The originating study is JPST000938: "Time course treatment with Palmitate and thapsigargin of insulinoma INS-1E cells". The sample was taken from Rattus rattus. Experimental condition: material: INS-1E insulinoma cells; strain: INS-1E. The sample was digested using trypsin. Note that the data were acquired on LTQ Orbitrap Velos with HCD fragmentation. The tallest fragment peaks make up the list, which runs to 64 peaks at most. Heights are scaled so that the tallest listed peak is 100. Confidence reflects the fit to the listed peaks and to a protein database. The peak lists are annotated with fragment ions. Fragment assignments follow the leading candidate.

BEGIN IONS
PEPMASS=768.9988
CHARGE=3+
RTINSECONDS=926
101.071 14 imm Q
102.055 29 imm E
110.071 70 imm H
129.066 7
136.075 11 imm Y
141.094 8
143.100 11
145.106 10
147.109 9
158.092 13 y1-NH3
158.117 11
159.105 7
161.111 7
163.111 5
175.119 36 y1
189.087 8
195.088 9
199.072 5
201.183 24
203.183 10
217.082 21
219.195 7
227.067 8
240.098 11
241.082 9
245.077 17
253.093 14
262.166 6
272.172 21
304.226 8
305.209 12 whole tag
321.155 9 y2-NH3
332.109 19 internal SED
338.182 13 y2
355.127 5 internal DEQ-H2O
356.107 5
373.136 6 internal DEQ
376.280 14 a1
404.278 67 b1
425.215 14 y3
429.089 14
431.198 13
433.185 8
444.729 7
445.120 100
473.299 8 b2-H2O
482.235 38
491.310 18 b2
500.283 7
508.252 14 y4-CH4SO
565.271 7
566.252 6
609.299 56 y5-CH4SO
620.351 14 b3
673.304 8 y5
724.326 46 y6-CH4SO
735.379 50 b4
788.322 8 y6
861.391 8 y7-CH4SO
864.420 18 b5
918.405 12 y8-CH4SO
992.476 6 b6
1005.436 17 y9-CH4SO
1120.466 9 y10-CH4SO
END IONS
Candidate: [+304.2054]-VSEDEQEDSGHDTM[+15.9949]SYR - 0.99
Calculated monoisotopic mass: 2303.9755 Da
Intensity explained: 58%
Backbone bonds with an ion: 11 of 16
Observed mass: 2303.975 Da
Order taken from the database: E7-H11, T13-M14